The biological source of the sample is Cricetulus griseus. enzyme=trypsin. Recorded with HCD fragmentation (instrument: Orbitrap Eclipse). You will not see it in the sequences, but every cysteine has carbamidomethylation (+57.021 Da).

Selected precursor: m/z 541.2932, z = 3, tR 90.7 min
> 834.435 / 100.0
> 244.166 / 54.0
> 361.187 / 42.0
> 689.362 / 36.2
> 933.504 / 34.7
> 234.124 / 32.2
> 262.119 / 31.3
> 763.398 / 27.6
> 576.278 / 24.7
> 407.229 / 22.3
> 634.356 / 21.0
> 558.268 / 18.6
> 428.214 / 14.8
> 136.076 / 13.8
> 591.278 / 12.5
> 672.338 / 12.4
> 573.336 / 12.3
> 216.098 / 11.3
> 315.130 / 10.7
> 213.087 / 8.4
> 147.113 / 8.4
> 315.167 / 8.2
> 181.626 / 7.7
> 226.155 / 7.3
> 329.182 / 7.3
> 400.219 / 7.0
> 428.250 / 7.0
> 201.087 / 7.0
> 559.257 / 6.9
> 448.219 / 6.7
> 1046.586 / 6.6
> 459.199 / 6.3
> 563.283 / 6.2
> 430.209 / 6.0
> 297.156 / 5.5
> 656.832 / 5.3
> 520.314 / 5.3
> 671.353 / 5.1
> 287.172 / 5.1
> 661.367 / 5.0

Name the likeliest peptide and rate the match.
NFVSQIVAENLYPK 99%

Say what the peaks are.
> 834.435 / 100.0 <y_7>
> 244.166 / 54.0 <y_2>
> 361.187 / 42.0 <b_3>
> 689.362 / 36.2 <b_6>
> 933.504 / 34.7 <y_8>
> 234.124 / 32.2 <a_2>
> 262.119 / 31.3 <b_2>
> 763.398 / 27.6 <y_6>
> 576.278 / 24.7 <b_5>
> 407.229 / 22.3 <y_3>
> 634.356 / 21.0 <y_5>
> 558.268 / 18.6 <b_5-H2O>
> 428.214 / 14.8 <int AENL>
> 136.076 / 13.8 <Imm-Y>
> 591.278 / 12.5 <?>
> 672.338 / 12.4 <b_6-NH3>
> 573.336 / 12.3 <?>
> 216.098 / 11.3 <int SQ>
> 315.130 / 10.7 <int AEN>
> 213.087 / 8.4 <?>
> 147.113 / 8.4 <y_1>
> 315.167 / 8.2 <int VSQ>
> 181.626 / 7.7 <?>
> 226.155 / 7.3 <y_2-H2O>
> 329.182 / 7.3 <int SQI>
> 400.219 / 7.0 <?>
> 428.250 / 7.0 <int VSQI>
> 201.087 / 7.0 <int AE>
> 559.257 / 6.9 <b_5-NH3>
> 448.219 / 6.7 <b_4>
> 1046.586 / 6.6 <y_9>
> 459.199 / 6.3 <?>
> 563.283 / 6.2 <?>
> 430.209 / 6.0 <b_4-H2O>
> 297.156 / 5.5 <int VSQ-H2O>
> 656.832 / 5.3 <?>
> 520.314 / 5.3 <y_4>
> 671.353 / 5.1 <b_6-H2O>
> 287.172 / 5.1 <?>
> 661.367 / 5.0 <a_6>